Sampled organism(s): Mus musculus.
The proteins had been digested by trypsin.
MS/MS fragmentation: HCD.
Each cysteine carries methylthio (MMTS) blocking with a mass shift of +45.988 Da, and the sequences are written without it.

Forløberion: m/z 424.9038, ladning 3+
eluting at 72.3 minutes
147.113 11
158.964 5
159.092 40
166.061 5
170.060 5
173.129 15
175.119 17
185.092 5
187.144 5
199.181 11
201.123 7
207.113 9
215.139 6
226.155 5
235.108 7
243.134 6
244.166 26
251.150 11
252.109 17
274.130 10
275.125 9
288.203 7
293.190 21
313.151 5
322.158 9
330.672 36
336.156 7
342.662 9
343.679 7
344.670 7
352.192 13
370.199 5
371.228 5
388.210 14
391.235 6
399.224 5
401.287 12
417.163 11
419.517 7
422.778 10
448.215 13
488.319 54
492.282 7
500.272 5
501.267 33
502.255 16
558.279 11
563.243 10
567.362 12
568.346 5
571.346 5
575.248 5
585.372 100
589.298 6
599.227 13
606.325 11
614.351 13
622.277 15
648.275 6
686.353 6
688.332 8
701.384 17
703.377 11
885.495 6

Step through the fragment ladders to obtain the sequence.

The uncharged mass of the precursor at m/z 424.9038 (3+) is 1271.690 Da.

y-ion ladder, read starting at the C-terminus, from H2O plus a proton (19.018):
y1 175.119: +156.101 = R
y2 288.203: +113.084 = L/I
y3 401.287: +113.084 = L/I
y4 488.319: +87.032 = S
y5 585.372: +97.053 = P
y7 885.495: +300.123 = possibly H + Y, or N + W
Subtracting the last y ion from MH+: 387.20 = a gap of unknown composition

b ladder from the N-terminus, baseline proton = 1.007:
b2 251.150: +250.143 = possibly H + L/I
b3 388.210: +137.060 = H
b4 502.255: +114.045 = N
b5 688.332: +186.077 = W

So far the sequence reads [250.143 Da]HNWPSLLR, with masses in place of the unread parts. I and L are not distinguished.

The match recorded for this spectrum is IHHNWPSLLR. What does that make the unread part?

IH accounts for the 250.143 gap (calc. 250.143).
The peptide's calculated mass is 1271.689 Da.

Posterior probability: 0.99
Labelled peaks:
* 159.092 = immonium W
* 173.129 = int. SL-28
* 175.119 = y1
* 185.092 = int. PS
* 201.123 = int. SL
* 251.150 = b2
* 252.109 = int. HN
* 275.125 = int. HH
* 288.203 = y2
* 293.190 = y5^2+
* 336.156 = b5-17^2+
* 344.670 = b5^2+
* 370.199 = b3-18
* 388.210 = b3
* 401.287 = y3
* 488.319 = y4
* 502.255 = b4
* 567.362 = y5-18
* 568.346 = y5-17
* 575.248 = int. HHNW
* 585.372 = y5
* 688.332 = b5
* 885.495 = y7